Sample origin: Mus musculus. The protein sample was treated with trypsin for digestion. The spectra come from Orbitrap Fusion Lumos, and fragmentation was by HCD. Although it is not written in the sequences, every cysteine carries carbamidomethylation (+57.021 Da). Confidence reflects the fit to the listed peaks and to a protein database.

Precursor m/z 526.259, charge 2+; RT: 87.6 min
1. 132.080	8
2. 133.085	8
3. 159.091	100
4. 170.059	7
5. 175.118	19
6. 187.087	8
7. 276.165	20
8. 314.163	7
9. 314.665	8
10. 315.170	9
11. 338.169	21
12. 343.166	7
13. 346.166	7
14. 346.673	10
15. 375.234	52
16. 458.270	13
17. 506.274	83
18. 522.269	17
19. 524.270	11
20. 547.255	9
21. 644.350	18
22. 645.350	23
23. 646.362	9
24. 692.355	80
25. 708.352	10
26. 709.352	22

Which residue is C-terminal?
The residue is arginine (R).

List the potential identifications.
1. [Acetyl]-MVSWMISR (fairly high)

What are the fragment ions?
159.091  imm(W)
175.118  y1
338.169  y5-NH3^2
375.234  y3
506.274  y4
692.355  y5

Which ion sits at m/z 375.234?
m/z 375.234 is y3: the last 3 residues (ISR), charge 1+.